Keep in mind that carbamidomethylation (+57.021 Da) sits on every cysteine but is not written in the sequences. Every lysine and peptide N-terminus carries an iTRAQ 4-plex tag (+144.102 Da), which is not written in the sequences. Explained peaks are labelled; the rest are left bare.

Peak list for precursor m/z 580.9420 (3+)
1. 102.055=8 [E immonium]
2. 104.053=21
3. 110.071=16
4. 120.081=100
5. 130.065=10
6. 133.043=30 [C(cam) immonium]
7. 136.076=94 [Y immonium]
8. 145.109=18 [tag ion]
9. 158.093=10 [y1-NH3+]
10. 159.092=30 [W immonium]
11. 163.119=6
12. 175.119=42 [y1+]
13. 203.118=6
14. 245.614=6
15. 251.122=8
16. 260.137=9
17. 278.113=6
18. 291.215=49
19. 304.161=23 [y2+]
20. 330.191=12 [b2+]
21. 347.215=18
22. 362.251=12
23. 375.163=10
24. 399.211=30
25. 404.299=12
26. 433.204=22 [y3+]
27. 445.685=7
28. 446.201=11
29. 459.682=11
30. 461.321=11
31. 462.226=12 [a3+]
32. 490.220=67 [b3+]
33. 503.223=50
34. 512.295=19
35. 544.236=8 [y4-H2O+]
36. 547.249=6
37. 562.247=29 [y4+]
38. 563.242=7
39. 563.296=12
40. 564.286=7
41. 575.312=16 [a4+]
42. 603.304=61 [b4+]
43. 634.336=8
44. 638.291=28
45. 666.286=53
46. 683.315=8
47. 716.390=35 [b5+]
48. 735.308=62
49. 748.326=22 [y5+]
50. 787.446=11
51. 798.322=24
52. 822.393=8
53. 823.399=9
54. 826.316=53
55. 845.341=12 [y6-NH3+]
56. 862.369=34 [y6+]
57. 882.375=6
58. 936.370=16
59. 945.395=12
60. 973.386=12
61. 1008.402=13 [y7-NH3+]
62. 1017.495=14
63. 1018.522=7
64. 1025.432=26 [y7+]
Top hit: GQCLLYNWEEER, probability 0.99
PTMs: only the fixed ones | Monoisotopic mass: 1739.8059 Da | Mass error: -1.0 ppm | Intensity explained: 44% | Source protein: Sperm-associated antigen 8 (Spag8, Q3V0Q6) | Protein positions: 263-274 | Species: Mus musculus

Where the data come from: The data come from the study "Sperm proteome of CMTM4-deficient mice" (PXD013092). The sample was obtained from Mus musculus. Sample conditions: material: sperm; itraq mix: Cmtm4 knockout and wild type. Cleavage enzyme: trypsin. The measurements were made on Q Exactive.